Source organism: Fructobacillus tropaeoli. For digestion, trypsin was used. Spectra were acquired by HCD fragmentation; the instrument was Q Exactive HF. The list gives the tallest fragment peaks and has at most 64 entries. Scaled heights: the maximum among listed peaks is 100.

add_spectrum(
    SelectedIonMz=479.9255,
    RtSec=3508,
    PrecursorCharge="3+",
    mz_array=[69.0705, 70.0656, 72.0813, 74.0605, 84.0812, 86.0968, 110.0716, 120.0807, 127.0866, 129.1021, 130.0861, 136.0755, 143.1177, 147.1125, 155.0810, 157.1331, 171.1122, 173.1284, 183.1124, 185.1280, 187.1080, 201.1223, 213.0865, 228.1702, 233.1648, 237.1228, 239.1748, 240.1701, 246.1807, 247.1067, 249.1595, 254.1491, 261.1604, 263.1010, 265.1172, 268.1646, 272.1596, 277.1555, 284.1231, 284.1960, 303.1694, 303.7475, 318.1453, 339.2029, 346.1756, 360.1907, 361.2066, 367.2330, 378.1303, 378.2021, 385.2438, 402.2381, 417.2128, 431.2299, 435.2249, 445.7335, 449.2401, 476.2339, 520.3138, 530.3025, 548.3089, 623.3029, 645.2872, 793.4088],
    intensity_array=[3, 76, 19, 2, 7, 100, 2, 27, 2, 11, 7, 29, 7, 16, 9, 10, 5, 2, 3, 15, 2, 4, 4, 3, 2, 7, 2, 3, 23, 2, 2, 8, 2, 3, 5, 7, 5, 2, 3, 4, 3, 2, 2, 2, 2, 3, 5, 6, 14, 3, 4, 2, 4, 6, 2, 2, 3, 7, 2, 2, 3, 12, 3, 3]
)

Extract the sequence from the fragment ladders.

With m/z 479.9255 and charge 3+, the precursor has a neutral mass of 1436.755 Da.

y series, read from the C-terminus, beginning at water plus a proton (19.018):
y1 147.1125: +128.0947 = K
y2 246.1807: +99.0682 = V
y3 361.2066: +115.0259 = D
y4 476.2339: +115.0273 = D
y5 623.3029: +147.0690 = F
y7 793.4088: +170.1059 = a gap (could be A + V, or G + L/I, in either order)
Intact peptide (MH+) less the final y ion: 644.35 = a stretch of undetermined residues

From the N-terminus, the b series, with one proton (1.007) as its origin:
b2 185.1280: +184.1207 = a gap (could be A + L/I, in either order)
b3 284.1960: +99.0680 = V
b4 385.2438: +101.0478 = T
b5 548.3089: +163.0651 = Y

Across the two ladders, b 548.3089 to the complement of y 793.4088: 97.05 = P

Result: <gap 184.1207>VTYP<gap 170.1059>FDDVK, incomplete where a mass is shown.

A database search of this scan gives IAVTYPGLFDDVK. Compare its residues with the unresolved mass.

- IA: calculated 184.121, observed 184.1207
- GL: calculated 170.106, observed 170.1059
The peptide's calculated mass is 1436.755 Da.

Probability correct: 99%
Peak labels:
147.1125 y1 +K
74.0605 y1(2+)
246.1807 y2 +V
361.2066 y3 +D
476.2339 y4 +D
623.3029 y5 +F
793.4088 y7 +GL
445.7335 y8(2+) +P
185.1280 b2 +IA
284.1960 b3 +V
385.2438 b4 +T
548.3089 b5 +Y
129.1021 y1-H2O
130.0861 y1-NH3
228.1702 y2-H2O
367.2330 b4-H2O
157.1331 a2
520.3138 a5
127.0866 internal-PG-CO
143.1177 internal-AV-CO
155.0810 internal-PG
171.1122 internal-AV
173.1284 internal-VT-CO
183.1124 internal-VT-H2O
201.1223 internal-VT
233.1648 internal-LF-CO
237.1228 internal-TY-CO
247.1067 internal-TY-H2O
254.1491 internal-AVT-H2O
261.1604 internal-LF
263.1010 internal-FD
265.1172 internal-TY
268.1646 internal-PGL
272.1596 internal-AVT
318.1453 internal-YPG
378.1303 internal-FDD
431.2299 internal-YPGL
435.2249 internal-AVTY
645.2872 internal-PGLFDD
70.0656 imm(P)
72.0813 imm(V)
84.0812 imm(K-NH3)
86.0968 imm(L/I)
120.0807 imm(F)
136.0755 imm(Y)